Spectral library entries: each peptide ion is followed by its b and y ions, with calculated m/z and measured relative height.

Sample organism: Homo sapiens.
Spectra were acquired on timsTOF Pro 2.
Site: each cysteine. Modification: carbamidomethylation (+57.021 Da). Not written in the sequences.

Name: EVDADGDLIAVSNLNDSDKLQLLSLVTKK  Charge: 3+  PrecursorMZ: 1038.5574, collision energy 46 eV
376.255/8520 "y3"|415.182/7499 "b4"|530.209/6479 "b5"|587.231/9999 "b6"|588.408/2614 "y5"|675.440/1250 "y6"|815.342/3181 "b8"|928.426/1590 "b9"|999.463/4658 "b10"|1008.570/5908 "y18²⁺"
1058.105/5683 "y19²⁺"|1093.623/5229 "y20²⁺"|1150.165/2386 "y21²⁺"|1206.707/2614 "y22²⁺"|1264.221/2614 "y23²⁺"|1292.731/2386 "y24²⁺"|1350.245/9315 "y25²⁺"|1385.763/4091 "y26²⁺"

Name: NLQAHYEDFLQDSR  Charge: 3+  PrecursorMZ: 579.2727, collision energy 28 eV
262.151/5444 "y2"|356.193/9364 "b3"|377.178/8734 "y3"|427.230/4936 "b4"|486.215/5444 "b8²⁺"|505.233/7089 "y8²⁺"|505.237/8988 "y4"|564.289/2912 "b5"|618.321/3418 "y5"|655.294/9999 "y10²⁺"
754.842/6962 "y12²⁺"|765.389/4809 "y6"|811.384/9618 "y13²⁺"|971.422/4809 "b8"|1009.458/1266 "y8"|1118.490/3923 "b9"|1172.522/3164 "y9"|1380.618/1266 "y11"

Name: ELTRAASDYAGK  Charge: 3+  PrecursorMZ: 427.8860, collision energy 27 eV
277.134/5356 "y5²⁺"|356.169/5087 "y7²⁺"|504.243/5444 "b9²⁺"|553.262/982 "y5"|640.294/7944 "y6"|642.357/9999 "b6"|782.368/5087 "y8"

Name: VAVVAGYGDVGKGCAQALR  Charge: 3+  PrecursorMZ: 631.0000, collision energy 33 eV
270.181/3037 "b3"|480.756/5629 "y9²⁺"|487.299/1777 "y4"|530.290/2148 "y10²⁺"|558.336/3037 "y5"|616.314/9999 "y12²⁺"|667.332/1926 "b14²⁺"|697.846/2741 "y13²⁺"|718.366/1777 "y6"|726.357/4148 "y14²⁺"
761.875/5483 "y15²⁺"|775.388/6445 "y7"|802.398/741 "b17²⁺"|811.409/5331 "y16²⁺"|860.944/1037 "y17²⁺"|903.483/3703 "y8"|931.488/1482 "b10"|960.504/3703 "y9"|988.510/1777 "b11"|1059.573/3110 "y10"
1231.621/741 "y12"